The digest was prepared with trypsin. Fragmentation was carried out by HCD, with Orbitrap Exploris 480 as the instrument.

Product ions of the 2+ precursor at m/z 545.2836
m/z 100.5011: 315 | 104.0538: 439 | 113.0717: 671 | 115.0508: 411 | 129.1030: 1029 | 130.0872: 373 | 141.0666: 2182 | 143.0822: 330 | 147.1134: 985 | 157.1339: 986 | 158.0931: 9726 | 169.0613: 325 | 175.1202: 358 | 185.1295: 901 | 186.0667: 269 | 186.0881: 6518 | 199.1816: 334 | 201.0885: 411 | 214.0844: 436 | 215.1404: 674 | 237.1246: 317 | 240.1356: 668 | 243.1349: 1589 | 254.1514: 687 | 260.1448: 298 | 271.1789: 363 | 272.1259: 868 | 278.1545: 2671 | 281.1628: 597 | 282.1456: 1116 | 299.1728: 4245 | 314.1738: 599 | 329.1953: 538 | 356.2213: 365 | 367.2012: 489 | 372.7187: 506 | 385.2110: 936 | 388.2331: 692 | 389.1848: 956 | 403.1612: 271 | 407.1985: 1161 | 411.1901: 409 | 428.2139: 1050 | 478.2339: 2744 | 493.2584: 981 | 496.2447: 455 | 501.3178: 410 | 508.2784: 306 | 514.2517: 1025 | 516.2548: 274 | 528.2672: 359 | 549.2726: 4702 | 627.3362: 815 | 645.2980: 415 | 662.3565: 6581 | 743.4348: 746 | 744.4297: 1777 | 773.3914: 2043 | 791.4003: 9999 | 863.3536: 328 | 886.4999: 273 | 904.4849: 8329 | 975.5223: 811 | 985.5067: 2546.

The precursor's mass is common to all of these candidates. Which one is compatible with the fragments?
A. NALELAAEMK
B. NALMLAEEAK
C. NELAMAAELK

A; NALELAAEMK.

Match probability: 0.90
Peak annotations:
imm. M 104.0538
y1-H2O 129.1030
y1-NH3 130.0872
internal AA 143.0822
y1 147.1134
internal AL-CO 157.1339
a2 158.0931
b2-NH3 169.0613
internal AL 185.1295
b2 186.0881
internal AE 201.0885
internal LE-CO 215.1404
internal LE 243.1349
y2-H2O 260.1448
a3 271.1789
internal AAE 272.1259
y2 278.1545
b3-H2O 281.1628
b3-NH3 282.1456
b3 299.1728
internal ALE 314.1738
internal LEL 356.2213
internal ELAA 385.2110
y3-H2O 389.1848
y3 407.1985
b4-NH3 411.1901
b4 428.2139
y4 478.2339
y5 549.2726
y6 662.3565
y7-H2O 773.3914
y7 791.4003
y8 904.4849
y9 975.5223